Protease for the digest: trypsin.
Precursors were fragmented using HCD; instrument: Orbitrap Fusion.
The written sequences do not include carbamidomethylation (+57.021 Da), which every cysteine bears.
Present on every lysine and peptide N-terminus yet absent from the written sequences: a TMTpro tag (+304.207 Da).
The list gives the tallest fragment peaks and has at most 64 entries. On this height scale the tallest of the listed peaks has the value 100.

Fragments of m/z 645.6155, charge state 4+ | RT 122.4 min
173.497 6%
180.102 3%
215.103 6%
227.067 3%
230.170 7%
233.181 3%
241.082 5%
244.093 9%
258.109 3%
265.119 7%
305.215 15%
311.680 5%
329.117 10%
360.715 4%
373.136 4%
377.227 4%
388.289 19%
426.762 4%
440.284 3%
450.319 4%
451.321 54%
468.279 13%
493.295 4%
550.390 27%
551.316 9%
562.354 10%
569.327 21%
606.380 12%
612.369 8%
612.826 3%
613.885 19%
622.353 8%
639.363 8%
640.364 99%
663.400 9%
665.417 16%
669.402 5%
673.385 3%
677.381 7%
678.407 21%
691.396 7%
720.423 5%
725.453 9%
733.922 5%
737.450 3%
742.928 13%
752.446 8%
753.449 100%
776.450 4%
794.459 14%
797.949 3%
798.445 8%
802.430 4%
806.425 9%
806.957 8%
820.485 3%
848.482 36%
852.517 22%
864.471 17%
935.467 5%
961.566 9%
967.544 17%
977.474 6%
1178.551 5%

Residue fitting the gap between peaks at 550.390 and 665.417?
Between the peaks lies a gap of 115.027, matching aspartate (D), for which the residue mass is 115.027.

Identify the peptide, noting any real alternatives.
1) YTALVDQEEKEDVK 99%

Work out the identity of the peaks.
int. VD (215.103) | int. DQ (244.093) | int. QE (258.109) | tag ion (305.215) | int. DQE (373.136) | a1 (440.284) | y1 (451.321) | b1 (468.279) | y2 (550.390) | b2-H2O (551.316) | int. EK (562.354) | b2 (569.327) | a3 (612.369) | y5++ (613.885) | b3-H2O (622.353) | b3 (640.364) | y3 (665.417) | y6-H2O++ (669.402) | int. EEK-H2O (673.385) | int. KED (677.381) | y6++ (678.407) | int. EEK (691.396) | a4 (725.453) | y7-H2O++ (733.922) | y7++ (742.928) | b4 (753.449) | y4-H2O (776.450) | y4 (794.459) | y8-H2O++ (797.949) | y8-NH3++ (798.445) | int. EKED (806.425) | y8++ (806.957) | b5 (852.517) | y9++ (864.471) | b6 (967.544)